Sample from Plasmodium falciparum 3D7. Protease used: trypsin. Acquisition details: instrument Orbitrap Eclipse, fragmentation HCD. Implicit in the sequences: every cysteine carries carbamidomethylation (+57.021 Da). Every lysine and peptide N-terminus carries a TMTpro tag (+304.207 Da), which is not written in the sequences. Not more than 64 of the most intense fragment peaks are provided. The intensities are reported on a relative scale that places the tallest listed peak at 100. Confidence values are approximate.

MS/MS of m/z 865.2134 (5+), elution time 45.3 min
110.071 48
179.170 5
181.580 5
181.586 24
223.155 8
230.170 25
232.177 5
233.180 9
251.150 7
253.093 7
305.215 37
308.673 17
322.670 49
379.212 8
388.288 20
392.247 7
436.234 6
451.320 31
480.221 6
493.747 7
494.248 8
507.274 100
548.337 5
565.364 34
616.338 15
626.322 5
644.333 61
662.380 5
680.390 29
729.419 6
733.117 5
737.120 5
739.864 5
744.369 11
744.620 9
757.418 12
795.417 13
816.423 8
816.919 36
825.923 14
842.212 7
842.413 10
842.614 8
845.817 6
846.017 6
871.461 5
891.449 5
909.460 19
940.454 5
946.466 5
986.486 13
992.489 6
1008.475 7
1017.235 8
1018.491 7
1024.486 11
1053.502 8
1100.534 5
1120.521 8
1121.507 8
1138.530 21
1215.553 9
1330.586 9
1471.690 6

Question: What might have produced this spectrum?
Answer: SDHINDNDDNKNDNKS(ph)DHINDNDDNK 0.99

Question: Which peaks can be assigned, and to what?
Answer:
b2	507.274
b3	644.333
b3 2+	322.670
H immonium	110.071
tag ion	305.215
y2	565.364
y1	451.320
y3	680.390
y7	1138.530
y5	909.460
a3	616.338
b6	986.486
y4	795.417
b4	757.418
y6	1024.486
b9	1330.586
b8	1215.553
y7-NH3	1121.507
int(HI-CO)	223.155
b6 2+ isotope	494.248
y7-H2O	1120.521
b13 2+	1053.502
b4 2+	379.212
b1	392.247
int(DH)	253.093
int(HI)	251.150
b6 2+	493.747
b5 2+	436.234
a4	729.419
int(DHIN)	480.221
b5	871.461
y2-NH3	548.337
b16 3+	940.454
b7	1100.534
y5-H2O	891.449
y3-H2O	662.380

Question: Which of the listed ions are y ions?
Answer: y1, y2, y3, y4, y5, y6 and y7.